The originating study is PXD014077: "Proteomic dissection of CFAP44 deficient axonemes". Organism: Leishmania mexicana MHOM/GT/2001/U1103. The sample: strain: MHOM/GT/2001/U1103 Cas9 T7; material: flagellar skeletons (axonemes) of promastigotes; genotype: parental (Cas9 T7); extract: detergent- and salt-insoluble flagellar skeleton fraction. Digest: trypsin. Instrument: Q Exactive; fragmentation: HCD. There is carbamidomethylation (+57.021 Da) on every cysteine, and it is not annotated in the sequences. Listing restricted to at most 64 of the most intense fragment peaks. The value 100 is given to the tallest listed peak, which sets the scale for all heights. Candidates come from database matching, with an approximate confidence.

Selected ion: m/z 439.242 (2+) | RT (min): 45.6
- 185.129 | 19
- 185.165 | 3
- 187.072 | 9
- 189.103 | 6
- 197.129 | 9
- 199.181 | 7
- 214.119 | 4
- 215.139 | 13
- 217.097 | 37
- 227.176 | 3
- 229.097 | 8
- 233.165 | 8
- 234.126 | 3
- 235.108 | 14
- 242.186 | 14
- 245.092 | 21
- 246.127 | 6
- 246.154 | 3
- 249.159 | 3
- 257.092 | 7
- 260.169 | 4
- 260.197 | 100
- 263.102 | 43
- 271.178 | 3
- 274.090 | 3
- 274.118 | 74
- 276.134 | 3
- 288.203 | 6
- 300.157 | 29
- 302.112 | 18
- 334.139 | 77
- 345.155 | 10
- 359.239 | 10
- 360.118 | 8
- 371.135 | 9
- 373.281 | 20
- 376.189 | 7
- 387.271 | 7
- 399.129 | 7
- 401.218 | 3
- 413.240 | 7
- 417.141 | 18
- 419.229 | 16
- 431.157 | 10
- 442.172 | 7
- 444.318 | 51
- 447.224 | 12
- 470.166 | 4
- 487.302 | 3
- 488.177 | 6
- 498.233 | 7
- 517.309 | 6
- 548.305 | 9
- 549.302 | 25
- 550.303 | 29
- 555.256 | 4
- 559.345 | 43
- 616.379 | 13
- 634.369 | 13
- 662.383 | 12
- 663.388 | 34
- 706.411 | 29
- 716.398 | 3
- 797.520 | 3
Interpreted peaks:
242.186	y2-H2O
260.197	y2
300.157	internal DAI
302.112	b3-NH3
334.139	internal FDA
373.281	y3
413.240	internal DAIL
417.141	b4-NH3
444.318	y4
447.224	internal FDAI
488.177	b5-NH3
559.345	y5
706.411	y6
Plausible peptides:
  GNFDAILK - 0.98
Mods: none | Elemental formula: C40H64N10O12 | Calculated mass: 876.4705 Da | Intensity explained: 42% | Bond coverage: 5 of 7 | Source protein: Uncharacterized protein (LMXM_36_6760, E9AUB1) | Residues: 61-68 | Species: Leishmania mexicana | Measured neutral mass: 876.469 Da | Order not fixed by the main ion series: G1-N2, L7-K8